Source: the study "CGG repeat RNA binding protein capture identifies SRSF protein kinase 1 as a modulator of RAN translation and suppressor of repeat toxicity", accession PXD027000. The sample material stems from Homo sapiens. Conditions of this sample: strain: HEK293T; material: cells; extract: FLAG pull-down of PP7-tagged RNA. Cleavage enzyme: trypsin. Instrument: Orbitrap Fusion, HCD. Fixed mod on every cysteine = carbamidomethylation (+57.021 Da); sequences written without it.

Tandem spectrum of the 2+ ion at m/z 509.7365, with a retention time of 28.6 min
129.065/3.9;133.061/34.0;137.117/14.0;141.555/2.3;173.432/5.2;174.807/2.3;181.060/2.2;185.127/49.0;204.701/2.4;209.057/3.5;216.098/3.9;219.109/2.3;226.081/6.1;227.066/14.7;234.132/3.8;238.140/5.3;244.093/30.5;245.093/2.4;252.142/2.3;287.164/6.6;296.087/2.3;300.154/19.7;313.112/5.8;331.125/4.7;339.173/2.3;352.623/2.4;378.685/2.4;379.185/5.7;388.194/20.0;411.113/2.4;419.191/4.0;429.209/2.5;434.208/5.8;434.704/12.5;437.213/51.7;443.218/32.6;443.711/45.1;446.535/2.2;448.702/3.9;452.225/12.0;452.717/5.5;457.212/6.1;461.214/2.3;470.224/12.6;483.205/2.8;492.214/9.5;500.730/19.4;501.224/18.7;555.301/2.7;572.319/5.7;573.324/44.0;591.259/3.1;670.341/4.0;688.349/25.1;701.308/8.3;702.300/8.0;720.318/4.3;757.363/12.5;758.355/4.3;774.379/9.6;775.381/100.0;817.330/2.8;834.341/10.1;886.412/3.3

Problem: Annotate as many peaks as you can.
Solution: 185.13: y1+ +R(+10); 300.15: y2+ +D; 437.21: y3+ +H; 573.32: y4+ +K(+8); 287.16: y4++; 688.35: y5+ +D; 775.38: y6+ +S; 388.19: y6++; 452.23: y7++ +Q; 244.09: b2+ +DQ; 331.13: b3+ +S; 834.34: b7+; 670.34: y5-H2O+; 757.36: y6-H2O+; 758.36: y6-NH3+; 379.19: y6-H2O++; 886.41: y7-NH3+; 443.22: y7-H2O++; 443.71: y7-NH3++; 226.08: b2-H2O+; 227.07: b2-NH3+; 313.11: b3-H2O+; 701.31: b6-H2O+; 216.10: a2+; 500.73: precursor-H2O++; 501.22: precursor-NH3++; 252.14: int. DK(+8); 339.17: int. SDK(+8)

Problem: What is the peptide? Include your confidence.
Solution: DQSDK(+8)HDR(+10)
Posterior probability: 0.99
Competing matches: none found

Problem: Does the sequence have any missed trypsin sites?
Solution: There are none.

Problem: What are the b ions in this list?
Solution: b2, b3 and b7.

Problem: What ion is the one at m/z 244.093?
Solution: m/z 244.093, ion b2+, the first 2 residues (DQ), charge 1+.

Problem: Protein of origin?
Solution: Pre-mRNA-splicing factor 38B (PRPF38B, Q5VTL8), residues 517 to 524.